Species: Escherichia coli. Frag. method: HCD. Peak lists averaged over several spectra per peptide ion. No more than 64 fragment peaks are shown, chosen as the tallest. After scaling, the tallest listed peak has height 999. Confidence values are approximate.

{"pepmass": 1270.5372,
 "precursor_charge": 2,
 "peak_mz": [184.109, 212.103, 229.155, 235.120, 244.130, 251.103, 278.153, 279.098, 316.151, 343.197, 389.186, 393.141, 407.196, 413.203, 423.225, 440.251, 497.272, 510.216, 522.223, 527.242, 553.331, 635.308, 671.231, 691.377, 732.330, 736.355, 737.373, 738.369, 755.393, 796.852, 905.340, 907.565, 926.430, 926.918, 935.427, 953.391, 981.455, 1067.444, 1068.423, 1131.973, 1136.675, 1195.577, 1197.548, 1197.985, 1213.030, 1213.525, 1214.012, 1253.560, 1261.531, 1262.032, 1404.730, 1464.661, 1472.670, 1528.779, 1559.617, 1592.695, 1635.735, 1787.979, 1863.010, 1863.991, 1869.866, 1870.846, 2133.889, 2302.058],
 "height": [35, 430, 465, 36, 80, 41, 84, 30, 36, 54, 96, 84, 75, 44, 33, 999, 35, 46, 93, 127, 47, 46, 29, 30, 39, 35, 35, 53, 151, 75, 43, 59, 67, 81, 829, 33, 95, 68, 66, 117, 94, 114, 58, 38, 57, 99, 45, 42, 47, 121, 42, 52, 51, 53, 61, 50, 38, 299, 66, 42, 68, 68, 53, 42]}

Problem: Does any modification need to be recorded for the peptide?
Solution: None.

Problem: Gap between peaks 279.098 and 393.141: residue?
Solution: Spacing 114.043 -> asparagine (N), residue mass 114.043.

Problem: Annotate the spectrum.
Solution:
251.103: a2
278.153: y2
279.098: b2
389.186: y3-H2O
393.141: b3
407.196: y3
522.223: y4
635.308: y5
671.231: b5
736.355: y6
905.340: b7
926.430: y16-H2O^2
926.918: y16-NH3^2
935.427: y16^2
953.391: b16^2
981.455: y9
1067.444: b18^2
1131.973: b19^2
1213.030: y20^2
1213.525: y20^2 iso1
1214.012: y20^2 iso2
1261.531: precursor-H2O^2
1262.032: precursor-NH3^2
1472.670: y13
1559.617: b12
1635.735: y14
2133.889: b18

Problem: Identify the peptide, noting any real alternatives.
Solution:
- DYNYDPHYGRYDSSATLDEMK: 99%

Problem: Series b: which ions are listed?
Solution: b2, b3, b5, b7, b12, b16, b18 and b19.